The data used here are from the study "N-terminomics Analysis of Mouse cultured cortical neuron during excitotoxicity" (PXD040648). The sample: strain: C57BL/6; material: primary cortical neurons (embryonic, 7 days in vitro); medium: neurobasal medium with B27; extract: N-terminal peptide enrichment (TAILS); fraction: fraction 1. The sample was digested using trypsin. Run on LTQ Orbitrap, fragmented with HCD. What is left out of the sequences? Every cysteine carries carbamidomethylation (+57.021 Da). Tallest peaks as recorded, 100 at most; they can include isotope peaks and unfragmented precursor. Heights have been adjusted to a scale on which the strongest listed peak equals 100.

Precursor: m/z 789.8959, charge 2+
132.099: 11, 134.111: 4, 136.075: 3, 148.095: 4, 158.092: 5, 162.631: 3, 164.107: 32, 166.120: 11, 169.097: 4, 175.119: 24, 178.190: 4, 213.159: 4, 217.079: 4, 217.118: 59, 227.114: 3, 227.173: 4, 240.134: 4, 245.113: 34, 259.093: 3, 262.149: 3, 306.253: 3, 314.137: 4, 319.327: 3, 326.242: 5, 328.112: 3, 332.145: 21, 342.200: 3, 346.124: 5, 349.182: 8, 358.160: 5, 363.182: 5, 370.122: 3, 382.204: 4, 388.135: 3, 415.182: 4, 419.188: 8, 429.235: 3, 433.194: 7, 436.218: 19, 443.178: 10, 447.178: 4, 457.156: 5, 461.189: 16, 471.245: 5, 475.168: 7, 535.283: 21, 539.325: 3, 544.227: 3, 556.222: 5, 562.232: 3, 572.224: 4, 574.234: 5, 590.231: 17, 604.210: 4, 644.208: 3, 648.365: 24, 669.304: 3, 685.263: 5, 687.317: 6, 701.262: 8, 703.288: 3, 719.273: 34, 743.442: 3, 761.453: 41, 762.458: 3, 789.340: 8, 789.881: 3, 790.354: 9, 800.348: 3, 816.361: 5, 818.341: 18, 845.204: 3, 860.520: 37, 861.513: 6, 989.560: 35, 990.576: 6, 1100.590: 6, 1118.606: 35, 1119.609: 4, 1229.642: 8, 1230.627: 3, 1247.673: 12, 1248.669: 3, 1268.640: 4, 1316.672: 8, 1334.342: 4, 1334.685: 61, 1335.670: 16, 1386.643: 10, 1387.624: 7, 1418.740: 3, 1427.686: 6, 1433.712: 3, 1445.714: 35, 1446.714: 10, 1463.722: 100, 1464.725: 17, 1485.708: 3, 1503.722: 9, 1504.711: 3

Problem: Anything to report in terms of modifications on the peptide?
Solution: Yes. What should be reported: dimethylation on the N-terminus.

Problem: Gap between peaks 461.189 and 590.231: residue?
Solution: The difference is 129.042, which corresponds to glutamate (E), residue mass 129.043.

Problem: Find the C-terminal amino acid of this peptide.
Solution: It is arginine (R).

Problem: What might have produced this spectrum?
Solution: [Dimethyl]-SESEEEVLLVSSSR
Conf.: probable
Other possibilities: nothing close

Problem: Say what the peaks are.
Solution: 175.119: y1 | 262.149: y2 | 349.182: y3 | 436.218: y4 | 535.283: y5 | 648.365: y6 | 761.453: y7 | 860.520: y8 | 989.560: y9 | 1118.606: y10 | 1334.685: y12 | 1463.722: y13 | 245.113: b2 | 332.145: b3 | 461.189: b4 | 590.231: b5 | 719.273: b6 | 818.341: b7 | 158.092: y1-17 | 419.188: y4-17 | 743.442: y7-18 | 1100.590: y10-18 | 1229.642: y11-18 | 1316.672: y12-18 | 1445.714: y13-18 | 314.137: b3-18 | 443.178: b4-18 | 572.224: b5-18 | 701.262: b6-18 | 217.118: a2 | 433.194: a4 | 562.232: a5 | 213.159: int VL | 227.173: int LL | 259.093: int EE | 326.242: int VLL | 328.112: int ESE-18 | 342.200: int EVL | 346.124: int ESE | 358.160: int EEV | 370.122: int EEE-18 | 388.135: int EEE | 471.245: int EEVL | 475.168: int ESEE | 762.458: y7 M+1 | 1119.609: y10 M+1 | 1446.714: y13-18 M+1 | 1464.725: y13 M+1